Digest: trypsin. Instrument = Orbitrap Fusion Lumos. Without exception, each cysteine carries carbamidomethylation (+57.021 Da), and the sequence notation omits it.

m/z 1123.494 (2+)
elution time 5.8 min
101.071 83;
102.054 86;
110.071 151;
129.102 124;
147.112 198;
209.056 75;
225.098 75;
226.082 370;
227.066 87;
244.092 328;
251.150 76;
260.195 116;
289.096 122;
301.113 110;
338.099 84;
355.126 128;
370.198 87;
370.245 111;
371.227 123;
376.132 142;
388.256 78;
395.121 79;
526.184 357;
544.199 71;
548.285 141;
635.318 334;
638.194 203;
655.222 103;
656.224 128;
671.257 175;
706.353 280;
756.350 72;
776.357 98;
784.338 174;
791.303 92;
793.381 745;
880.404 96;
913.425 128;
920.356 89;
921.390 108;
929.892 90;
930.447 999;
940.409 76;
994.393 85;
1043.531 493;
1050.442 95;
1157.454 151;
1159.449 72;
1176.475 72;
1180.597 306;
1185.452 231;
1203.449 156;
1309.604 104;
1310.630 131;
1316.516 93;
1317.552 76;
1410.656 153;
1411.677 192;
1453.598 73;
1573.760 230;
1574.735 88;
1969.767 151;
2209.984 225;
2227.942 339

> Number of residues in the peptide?
Residue count: 19.

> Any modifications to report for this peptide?
No.

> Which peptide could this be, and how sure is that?
ENENGEYTEHLHSASCQIK
How sure: 0.99
Not ruled out: -

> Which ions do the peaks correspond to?
ion	m/z
y8	930.45
y7	793.38
y9	1043.53
b2-H2O	226.08
b5-H2O	526.18
y5	635.32
b2	244.09
y10	1180.60
y6	706.35
b10-H2O	1185.45
y13	1573.76
y1	147.11
b10	1203.45
y12	1410.66
Imm-H	110.07
b17-NH3	1969.77
y4	548.29
b6-NH3	656.22
y8-NH3	913.43
b3-H2O	355.13
y1-H2O	129.10
y3-NH3	371.23
int CQ	289.10
y2	260.20
y3-H2O	370.25
int ENG	301.11
b6-H2O	655.22
y7-NH3	776.36
y15++	880.40
b18++	1050.44
b11	1316.52
b2-NH3	227.07
a1	102.05
Imm-Q	101.07
y3	388.26
int HL	251.15
int HS	225.10
b12	1453.60
b5	544.20